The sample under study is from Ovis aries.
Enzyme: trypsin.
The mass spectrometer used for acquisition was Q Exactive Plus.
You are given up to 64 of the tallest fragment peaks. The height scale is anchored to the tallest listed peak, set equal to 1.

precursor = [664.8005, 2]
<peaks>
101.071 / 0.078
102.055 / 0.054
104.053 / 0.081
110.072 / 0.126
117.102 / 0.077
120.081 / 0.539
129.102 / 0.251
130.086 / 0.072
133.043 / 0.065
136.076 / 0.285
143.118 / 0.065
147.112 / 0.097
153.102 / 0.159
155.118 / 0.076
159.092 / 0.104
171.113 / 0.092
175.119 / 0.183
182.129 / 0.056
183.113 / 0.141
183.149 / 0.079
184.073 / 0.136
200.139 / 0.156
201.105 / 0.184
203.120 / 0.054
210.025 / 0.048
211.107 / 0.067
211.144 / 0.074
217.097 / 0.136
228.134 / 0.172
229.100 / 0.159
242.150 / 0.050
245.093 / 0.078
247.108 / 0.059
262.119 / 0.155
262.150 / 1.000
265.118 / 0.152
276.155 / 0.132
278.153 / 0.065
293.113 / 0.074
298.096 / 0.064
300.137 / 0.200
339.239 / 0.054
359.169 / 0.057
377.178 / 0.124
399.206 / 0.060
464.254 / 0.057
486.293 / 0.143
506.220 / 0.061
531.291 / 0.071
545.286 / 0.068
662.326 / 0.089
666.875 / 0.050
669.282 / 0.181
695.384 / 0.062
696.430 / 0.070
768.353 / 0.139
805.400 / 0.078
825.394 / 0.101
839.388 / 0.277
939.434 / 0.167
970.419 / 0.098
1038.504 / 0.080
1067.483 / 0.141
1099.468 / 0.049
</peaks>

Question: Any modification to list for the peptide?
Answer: Yes, the peptide carries deamidation on N9.

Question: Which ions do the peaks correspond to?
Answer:
175.119 → y1
262.150 → y2
377.178 → y3
506.220 → y4
669.282 → y5
768.353 → y6
839.388 → y7
970.419 → y8
1067.483 → y9
262.119 → b2
359.169 → b3
245.093 → b2-NH3
143.118 → internal AV-CO
171.113 → internal AV
201.105 → internal PM-CO
229.100 → internal PM
265.118 → internal YE-CO
293.113 → internal YE
300.137 → internal PMA
399.206 → internal PMAV
102.055 → Imm-E
104.053 → Imm-M
120.081 → Imm-F
136.076 → Imm-Y

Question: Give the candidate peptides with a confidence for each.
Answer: FNPMAVYEN(deam)SR
ID confidence: firm, 99%

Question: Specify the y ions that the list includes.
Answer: y1, y2, y3, y4, y5, y6, y7, y8 and y9.

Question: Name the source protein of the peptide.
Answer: Lysozyme-like protein 4 (JEQ12_008225, A0A835ZPP9), residues 113 to 123; it is shared, with other genes numbering 1.